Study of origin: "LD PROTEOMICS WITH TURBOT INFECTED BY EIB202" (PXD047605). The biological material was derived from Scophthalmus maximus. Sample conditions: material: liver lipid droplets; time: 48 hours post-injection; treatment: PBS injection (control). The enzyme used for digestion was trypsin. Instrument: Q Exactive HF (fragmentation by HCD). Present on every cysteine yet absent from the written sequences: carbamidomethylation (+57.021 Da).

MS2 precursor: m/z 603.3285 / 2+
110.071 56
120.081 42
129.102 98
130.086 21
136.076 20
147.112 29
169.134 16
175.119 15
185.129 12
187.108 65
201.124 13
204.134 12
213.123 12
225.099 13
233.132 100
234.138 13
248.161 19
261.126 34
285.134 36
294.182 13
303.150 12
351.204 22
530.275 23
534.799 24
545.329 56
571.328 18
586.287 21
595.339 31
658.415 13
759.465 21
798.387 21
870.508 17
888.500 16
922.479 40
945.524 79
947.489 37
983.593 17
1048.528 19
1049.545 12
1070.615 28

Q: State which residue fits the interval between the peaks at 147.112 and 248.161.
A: The gap equals 101.049 and corresponds to threonine (T), which has a residue mass of 101.048.

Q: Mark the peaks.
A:
mz,ion
147.112,y1
248.161,y2
545.329,y5
658.415,y6
759.465,y7
888.500,y8
945.524,y9
261.126,b2
129.102,y1-H2O
130.086,y1-NH3
233.132,a2
571.328,parent-CH4SO²⁺

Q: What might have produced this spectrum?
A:
1. M[Oxidation]LGETLPSITK [99%]

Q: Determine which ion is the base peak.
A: The ion a2 accounts for m/z 233.132: the first 2 residues (ML), charge 1+, minus CO.

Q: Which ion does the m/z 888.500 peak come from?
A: m/z 888.500 = y8; the last 8 residues (ETLPSITK), charge 1+.